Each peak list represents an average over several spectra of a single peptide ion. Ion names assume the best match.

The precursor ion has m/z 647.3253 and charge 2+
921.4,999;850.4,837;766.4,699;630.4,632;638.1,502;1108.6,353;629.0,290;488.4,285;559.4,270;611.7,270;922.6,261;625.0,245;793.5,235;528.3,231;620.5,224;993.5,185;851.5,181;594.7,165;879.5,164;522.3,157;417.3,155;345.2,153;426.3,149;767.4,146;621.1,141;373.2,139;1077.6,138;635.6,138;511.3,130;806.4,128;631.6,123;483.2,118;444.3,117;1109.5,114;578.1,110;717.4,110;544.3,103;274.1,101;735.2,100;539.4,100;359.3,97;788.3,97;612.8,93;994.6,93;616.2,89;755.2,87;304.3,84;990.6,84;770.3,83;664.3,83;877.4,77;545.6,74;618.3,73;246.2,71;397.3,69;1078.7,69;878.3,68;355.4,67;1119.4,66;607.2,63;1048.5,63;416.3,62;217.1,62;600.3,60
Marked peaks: 921.4: y9, 850.4: y8, 630.4: y6, 638.1: precursor-H2O++, 488.4: y4, 559.4: y5, 922.6: y9 isotope, 793.5: y7, 851.5: y8 isotope, 417.3: y3, 345.2: a4, 373.2: b4, 1077.6: y11, 806.4: b9, 631.6: y6 isotope, 483.2: b6-H2O, 444.3: b5, 717.4: b8-H2O, 274.1: b3, 539.4: y11++, 304.3: y2, 990.6: b11, 664.3: b7, 877.4: b10, 246.2: a3, 397.3: y7++, 1078.7: y11 isotope, 355.4: b4-H2O, 416.3: a5, 217.1: b2
Top hit: SEGVAGYAAAIER (confident)
Molecular formula: C55H88N16O20; Calculated monoisotopic mass: 1292.6361 Da; Intensity explained: 55%; Bonds covered: 10 of 12; Source protein: Glutamate synthase [NADH] (glt1, Q9C102); Location: 659-671; Residues the ladder does not order: S1-E2, E12-R13

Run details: The sample under study is from Schizosaccharomyces pombe. Fragmentation technique: CID. Fragments were measured at unit resolution, so match them within 0.5 m/z.